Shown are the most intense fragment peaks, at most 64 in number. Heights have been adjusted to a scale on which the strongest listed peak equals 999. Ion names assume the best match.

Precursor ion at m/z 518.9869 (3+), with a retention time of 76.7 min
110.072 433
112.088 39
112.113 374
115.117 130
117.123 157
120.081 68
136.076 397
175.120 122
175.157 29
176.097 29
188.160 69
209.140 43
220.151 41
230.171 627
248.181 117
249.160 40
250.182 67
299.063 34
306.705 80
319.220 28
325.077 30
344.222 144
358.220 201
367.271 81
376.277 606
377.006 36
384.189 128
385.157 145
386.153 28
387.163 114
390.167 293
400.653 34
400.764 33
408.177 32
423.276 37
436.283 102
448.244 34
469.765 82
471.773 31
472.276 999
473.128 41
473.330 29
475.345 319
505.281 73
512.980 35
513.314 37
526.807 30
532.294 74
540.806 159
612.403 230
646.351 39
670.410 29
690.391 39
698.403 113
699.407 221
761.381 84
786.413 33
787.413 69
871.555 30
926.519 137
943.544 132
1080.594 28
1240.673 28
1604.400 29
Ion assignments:
b6(2+)	472.276
cleaved tag	230.171
y1	376.277
immonium H	110.072
y2	475.345
y3	612.403
b4(2+)	358.220
b7(2+)	540.806
b6-NH3	926.519
b6	943.544
b4-NH3	698.403
y3(2+)	306.705
b7-NH3(2+)	532.294
b2(2+)	250.182
immonium R-NH3	112.088
precursor-NH3(3+)	513.314
precursor-H2O(3+)	512.980
b7	1080.594
Ranked matches:
  (+229.16)-LRSEIDHVK(+229.16) | near certain
PTMs: a TMT 6/10/11-plex tag on the N-terminus and a TMT 6/10/11-plex tag on K9
Formula: C63[13C]8H121N17[15N]2O19
Monoisotopic mass: 1553.9295 Da
Mass error: +6.0 ppm
Share of listed intensity explained: 53%
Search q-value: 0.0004
Residues whose order the peaks leave open: L1-R2, S3-E4, I5-D6

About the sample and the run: Species of origin: Mus musculus. Islet lysates blocked with MMTS, palmitoylated proteins captured on thiopropyl-sepharose with hydroxylamine cleavage (acyl-RAC), trypsin digested, TMT10plex labelled, nano-LC-MS/MS on Q Exactive HF. Recorded for this sample: material: pancreatic islets; extract: acyl-RAC palmitoylated protein enrichment. Cleavage enzyme: trypsin. The data come from Q Exactive HF.